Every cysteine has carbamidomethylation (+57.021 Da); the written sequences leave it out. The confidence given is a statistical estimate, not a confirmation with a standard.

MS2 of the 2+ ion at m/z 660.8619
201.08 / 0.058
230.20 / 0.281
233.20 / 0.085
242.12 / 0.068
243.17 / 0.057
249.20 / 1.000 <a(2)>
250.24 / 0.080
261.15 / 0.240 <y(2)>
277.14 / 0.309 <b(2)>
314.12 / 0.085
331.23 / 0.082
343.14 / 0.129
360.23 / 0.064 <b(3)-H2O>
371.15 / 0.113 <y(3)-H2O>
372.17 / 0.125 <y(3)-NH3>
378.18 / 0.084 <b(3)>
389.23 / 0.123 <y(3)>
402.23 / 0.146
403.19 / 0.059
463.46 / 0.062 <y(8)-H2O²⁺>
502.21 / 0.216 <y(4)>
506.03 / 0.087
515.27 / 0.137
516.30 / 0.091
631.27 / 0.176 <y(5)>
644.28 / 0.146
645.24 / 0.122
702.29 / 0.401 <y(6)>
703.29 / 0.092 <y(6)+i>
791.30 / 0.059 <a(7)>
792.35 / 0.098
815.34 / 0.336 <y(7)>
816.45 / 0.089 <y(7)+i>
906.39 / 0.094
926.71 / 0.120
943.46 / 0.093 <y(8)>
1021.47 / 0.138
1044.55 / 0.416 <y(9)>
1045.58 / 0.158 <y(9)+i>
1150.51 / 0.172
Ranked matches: {"YITQLAELQNK": 0.99}
Mods: none
Explained intensity: 64%
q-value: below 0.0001
Order not fixed by the main ion series: Y1-I2, N10-K11

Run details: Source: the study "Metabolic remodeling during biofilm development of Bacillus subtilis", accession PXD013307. The specimen is from Bacillus subtilis subsp. subtilis NCIB 3610 = ATCC 6051 = DSM 10. Recorded for this sample: strain: NCIB 3610; material: pellicle biofilm cells; time: 32 h. Digestion: trypsin. Peptide fragmentation: HCD. The fragment scans are low resolution (about ±0.5 m/z).